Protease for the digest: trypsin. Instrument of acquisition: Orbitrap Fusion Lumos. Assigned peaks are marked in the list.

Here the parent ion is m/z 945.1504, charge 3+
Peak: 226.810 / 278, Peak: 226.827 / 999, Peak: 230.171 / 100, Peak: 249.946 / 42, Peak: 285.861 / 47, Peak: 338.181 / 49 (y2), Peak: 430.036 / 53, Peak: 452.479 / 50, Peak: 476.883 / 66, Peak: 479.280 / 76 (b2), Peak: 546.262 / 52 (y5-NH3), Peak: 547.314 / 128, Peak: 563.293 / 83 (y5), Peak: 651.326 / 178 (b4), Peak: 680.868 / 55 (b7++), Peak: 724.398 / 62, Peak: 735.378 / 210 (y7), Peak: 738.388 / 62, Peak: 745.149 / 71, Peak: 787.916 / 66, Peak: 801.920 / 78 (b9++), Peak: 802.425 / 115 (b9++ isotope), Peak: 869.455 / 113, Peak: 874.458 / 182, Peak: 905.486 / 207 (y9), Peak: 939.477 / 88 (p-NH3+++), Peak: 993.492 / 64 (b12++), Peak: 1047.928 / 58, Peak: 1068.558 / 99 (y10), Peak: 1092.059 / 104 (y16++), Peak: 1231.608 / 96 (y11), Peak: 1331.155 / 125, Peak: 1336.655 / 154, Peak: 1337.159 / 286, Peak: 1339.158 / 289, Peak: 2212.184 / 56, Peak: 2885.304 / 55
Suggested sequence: (+304.21)-SSGDYNK(+304.21)NQYYGITAGPAYR (confidence 99%)
Theoretical neutral mass: 2832.4328 Da; Precursor mass error: -1.2 ppm; Explained intensity: 32%; Backbone bonds with an ion: 10 of 19; Neutral mass: 2832.429 Da; Residues whose order the peaks leave open: S1-S2, G3-D4, Y5-K7, N8-Q9, T14-A15, G16-A18, Y19-R20